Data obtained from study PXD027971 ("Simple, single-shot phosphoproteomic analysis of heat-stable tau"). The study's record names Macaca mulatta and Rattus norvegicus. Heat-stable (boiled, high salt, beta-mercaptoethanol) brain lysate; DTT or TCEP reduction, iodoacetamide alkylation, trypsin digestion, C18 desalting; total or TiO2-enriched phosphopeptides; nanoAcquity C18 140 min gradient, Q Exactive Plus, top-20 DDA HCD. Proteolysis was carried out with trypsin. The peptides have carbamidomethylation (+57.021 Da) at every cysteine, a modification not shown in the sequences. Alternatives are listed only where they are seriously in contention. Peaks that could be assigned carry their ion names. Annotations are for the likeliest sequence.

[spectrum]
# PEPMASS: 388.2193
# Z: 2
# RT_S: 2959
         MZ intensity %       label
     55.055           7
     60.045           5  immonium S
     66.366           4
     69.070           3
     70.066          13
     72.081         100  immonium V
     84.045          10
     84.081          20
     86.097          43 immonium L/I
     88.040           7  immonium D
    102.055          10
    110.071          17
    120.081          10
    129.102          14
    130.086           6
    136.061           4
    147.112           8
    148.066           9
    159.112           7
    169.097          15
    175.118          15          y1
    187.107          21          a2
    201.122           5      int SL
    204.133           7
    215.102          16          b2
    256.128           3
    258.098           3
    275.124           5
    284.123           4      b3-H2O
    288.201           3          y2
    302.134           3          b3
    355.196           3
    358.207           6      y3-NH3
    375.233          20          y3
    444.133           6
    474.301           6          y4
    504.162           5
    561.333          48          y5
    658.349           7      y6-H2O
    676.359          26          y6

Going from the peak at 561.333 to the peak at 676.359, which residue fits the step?
With a residue mass of 115.027, aspartate (D) matches the gap of 115.026.

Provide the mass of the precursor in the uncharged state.
Multiplying (m/z − 1.00728) by 2 gives a neutral mass of 774.424 Da.

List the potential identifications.
VDSVSLR
ID confidence: 0.99